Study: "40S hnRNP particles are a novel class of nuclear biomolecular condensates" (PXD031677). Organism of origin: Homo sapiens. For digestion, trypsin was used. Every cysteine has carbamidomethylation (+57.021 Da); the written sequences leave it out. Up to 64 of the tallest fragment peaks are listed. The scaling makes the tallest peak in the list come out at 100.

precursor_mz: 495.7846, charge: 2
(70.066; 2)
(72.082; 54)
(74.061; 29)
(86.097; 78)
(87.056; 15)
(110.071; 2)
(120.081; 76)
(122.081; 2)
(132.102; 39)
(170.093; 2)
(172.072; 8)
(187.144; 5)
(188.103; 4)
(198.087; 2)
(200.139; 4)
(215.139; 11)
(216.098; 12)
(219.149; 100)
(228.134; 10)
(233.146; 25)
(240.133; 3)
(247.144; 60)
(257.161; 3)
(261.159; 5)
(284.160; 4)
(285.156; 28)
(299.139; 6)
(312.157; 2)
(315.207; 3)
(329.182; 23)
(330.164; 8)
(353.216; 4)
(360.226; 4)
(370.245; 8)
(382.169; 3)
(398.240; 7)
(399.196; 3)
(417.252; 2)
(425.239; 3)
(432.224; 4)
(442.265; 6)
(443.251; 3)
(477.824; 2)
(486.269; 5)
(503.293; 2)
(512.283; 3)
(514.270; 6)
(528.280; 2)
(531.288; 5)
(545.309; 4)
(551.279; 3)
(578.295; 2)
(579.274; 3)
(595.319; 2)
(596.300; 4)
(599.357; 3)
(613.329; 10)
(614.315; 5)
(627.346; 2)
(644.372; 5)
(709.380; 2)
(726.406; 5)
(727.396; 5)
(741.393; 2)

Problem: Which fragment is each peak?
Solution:
132.10,y1
233.15,y2
247.14,b2
360.23,b3
417.25,b4
531.29,b5
644.37,b6
215.14,y2-H2O
329.18,y3-H2O
330.16,y3-NH3
442.27,y4-H2O
443.25,y4-NH3
613.33,y6-H2O
614.32,y6-NH3
726.41,y7-H2O
727.40,y7-NH3
514.27,b5-NH3
627.35,b6-NH3
741.39,b7-NH3
219.15,a2
503.29,a5
172.07,int GN
188.10,int NT-CO
198.09,int NT-H2O
200.14,int NL-CO
216.10,int NT
228.13,int NL
261.16,int FI
285.16,int IGN
398.24,int IGNL
399.20,int GNLN
432.22,int FIGN
72.08,imm. V
74.06,imm. T
86.10,imm. L/I
87.06,imm. N
120.08,imm. F

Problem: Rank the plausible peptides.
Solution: VFIGNLNTL
Probability: 99%

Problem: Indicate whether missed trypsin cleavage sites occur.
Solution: Zero missed sites.

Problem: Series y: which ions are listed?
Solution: y1 and y2.

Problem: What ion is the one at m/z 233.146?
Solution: Identity of m/z 233.146: y2 - the last 2 residues (TL), charge 1+.